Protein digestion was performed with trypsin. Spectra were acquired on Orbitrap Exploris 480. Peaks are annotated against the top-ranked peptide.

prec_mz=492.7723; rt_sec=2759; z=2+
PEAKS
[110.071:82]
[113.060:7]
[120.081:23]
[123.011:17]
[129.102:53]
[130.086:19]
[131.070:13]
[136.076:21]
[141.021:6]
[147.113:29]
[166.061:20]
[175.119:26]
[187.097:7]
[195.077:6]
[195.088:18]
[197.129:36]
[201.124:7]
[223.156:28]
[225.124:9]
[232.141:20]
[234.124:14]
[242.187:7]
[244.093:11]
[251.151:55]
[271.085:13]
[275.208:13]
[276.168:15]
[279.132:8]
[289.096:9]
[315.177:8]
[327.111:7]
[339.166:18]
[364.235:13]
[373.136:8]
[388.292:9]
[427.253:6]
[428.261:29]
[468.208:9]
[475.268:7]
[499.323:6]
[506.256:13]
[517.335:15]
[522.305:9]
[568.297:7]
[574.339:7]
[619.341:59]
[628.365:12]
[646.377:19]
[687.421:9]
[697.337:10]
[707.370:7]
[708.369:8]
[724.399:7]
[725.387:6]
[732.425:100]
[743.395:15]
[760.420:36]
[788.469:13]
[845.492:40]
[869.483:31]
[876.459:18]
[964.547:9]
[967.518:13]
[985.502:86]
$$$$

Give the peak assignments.
y1-H2O 129.102
y1-NH3 130.086
y1 147.113
a2 197.129
b2 225.124
y2 275.208
y5-NH3^2 315.177
b3 339.166
y3 388.292
b4 468.208
y4-H2O 499.323
y4 517.335
y5-H2O 628.365
y5 646.377
y6-NH3 743.395
y6 760.420

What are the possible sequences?
[Gln->pyro-Glu]-QLNEELKK
How sure: 99%
Not ruled out: n/a

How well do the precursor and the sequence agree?
Error in ppm: +1.3 (calculated m/z 492.7717).

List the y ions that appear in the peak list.
y1, y2, y3, y4, y5 and y6.